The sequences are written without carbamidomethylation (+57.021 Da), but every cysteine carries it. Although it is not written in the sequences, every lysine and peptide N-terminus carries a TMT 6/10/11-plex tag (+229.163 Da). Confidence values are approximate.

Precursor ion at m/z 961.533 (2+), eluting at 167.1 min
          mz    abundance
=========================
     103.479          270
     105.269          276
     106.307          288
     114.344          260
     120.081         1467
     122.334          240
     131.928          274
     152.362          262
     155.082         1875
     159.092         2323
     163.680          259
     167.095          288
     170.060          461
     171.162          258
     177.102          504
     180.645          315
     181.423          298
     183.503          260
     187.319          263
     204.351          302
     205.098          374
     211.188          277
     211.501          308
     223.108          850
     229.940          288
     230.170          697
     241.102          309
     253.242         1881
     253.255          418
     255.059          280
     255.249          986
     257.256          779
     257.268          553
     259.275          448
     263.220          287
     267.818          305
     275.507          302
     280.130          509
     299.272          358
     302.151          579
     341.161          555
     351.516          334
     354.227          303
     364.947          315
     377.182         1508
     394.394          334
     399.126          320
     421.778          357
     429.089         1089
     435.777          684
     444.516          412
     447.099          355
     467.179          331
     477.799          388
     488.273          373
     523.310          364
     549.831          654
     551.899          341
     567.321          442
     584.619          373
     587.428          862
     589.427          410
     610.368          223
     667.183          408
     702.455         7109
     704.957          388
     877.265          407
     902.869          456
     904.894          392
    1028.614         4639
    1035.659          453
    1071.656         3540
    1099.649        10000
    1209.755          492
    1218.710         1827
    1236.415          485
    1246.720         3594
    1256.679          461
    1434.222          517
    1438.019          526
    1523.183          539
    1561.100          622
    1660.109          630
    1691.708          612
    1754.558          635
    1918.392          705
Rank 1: KDPATGAFLWPGFG (near certain)
Modifications: only the fixed ones | Chemical formula: C87[13C]8H138N18[15N]2O22 | Theoretical neutral mass: 1921.0504 Da | Explained intensity: 56% | Organism: Cyprinodon variegatus | Measured neutral mass: 1921.051 Da | Specificity: one end was not made by the enzyme
Fragment matches: 223.108 y2, 280.130 y3, 377.182 y4, 587.428 b1, 702.455 b2, 1028.614 b6, 1099.649 b7, 1246.720 b8, 205.098 y2-H2O, 1071.656 a7, 155.082 internal-PG, 302.151 internal-PGF, 341.161 internal-WPG, 120.081 immonium F, 159.092 immonium W, 230.170 whole tag

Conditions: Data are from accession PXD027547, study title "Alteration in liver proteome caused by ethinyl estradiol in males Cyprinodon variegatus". Taxonomy: Cyprinodon variegatus. Experimental condition: run type: fraction series; material: liver; sex: male; TMT mix: 5 ethinyl estradiol 100 ng/L pools and 5 solvent control (DMSO) pools; time: 7 days exposure. The protease used was trypsin. For these measurements the instrument was LTQ Orbitrap Elite.